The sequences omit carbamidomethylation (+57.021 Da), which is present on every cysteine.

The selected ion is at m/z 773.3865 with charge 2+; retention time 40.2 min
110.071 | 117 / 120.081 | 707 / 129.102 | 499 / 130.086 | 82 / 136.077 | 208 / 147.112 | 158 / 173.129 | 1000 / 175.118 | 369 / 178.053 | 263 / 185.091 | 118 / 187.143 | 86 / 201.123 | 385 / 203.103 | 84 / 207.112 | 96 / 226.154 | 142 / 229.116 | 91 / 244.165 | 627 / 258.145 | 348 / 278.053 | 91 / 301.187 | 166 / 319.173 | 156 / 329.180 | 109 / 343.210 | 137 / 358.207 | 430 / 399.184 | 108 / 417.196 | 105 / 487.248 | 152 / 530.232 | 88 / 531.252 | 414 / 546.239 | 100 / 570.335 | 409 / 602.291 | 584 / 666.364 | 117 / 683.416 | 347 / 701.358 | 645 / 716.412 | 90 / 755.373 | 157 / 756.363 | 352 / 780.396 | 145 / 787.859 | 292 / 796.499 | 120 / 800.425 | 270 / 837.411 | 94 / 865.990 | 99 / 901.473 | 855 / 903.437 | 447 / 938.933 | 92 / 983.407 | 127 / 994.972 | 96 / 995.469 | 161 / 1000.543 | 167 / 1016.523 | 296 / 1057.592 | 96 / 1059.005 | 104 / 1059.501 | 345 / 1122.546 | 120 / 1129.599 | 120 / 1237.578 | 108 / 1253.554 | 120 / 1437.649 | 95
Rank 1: LDTSEVTVVAPDSGR (prob. 0.90)
Chemical formula: C64H108N18O26
Theoretical neutral mass: 1544.7682 Da
Matched intensity: 30%
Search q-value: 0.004
Protein match: Ribose-phosphate pyrophosphokinase (prs, Q0RCC1)
Organism: Frankia alni
Marked peaks: y1+ +R (175.118); y3+ +SG (319.173); y5+ +PD (531.252); y6+ +A (602.291); y7+ +V (701.358); y8+ +V (800.425); y9+ +T (901.473); y10+ +V (1000.543); y11+ +E (1129.599); b2+ +LD (229.116); b4+ +TS (417.196); b5+ +E (546.239); b4-H2O+ (399.184); a2+ (201.123)

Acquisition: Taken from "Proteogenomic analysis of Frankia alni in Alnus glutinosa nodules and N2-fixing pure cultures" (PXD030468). Organism(s): Frankia alni. Sample conditions: strain: ACN14a. Enzyme: trypsin. Instrument: Q Exactive HF.